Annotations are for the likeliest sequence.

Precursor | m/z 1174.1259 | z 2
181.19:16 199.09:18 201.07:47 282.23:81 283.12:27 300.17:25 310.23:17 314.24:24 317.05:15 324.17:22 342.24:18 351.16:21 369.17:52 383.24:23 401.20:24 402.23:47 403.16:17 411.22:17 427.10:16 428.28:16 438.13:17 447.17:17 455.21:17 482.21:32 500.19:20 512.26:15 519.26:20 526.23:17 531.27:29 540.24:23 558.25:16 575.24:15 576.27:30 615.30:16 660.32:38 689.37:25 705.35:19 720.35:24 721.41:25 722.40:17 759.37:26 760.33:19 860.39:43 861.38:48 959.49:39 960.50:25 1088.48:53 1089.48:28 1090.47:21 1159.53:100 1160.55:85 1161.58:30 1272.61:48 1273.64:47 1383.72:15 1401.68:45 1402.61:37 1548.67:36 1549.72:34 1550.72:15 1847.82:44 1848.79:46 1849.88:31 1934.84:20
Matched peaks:
402.23  y4
531.27  y5 +E
660.32  y6 +E
759.37  y7 +V
860.39  y8 +T
959.49  y9 +V
1088.48  y10 +E
1159.53  y11 +A
1272.61  y12 +I
1401.68  y13 +E
1548.67  y14 +F
1847.82  y17 +PTT
1934.84  y18 +S
300.17  b3 +VSI
500.19  b5 +LS
1383.72  y13-H2O
482.21  b5-H2O
403.16  y4 isotope
960.50  y9 isotope
1089.48  y10 isotope
1160.55  y11 isotope
1273.64  y12 isotope
1402.61  y13 isotope
1549.72  y14 isotope
1848.79  y17 isotope
Rank 1: VSILSPTTFEIAEVTVEEGVAR 99%
Formula: C104H171N25O36; Theoretical neutral mass: 2346.2319 Da; Precursor error: +2.3 ppm; Protein's organism: Trichodesmium erythraeum

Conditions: Sample species: Trichodesmium erythraeum IMS101. Sample conditions: strain: IMS101. Digestion: trypsin. The data come from Orbitrap Fusion. Fragment m/z values are accurate only to about 0.5.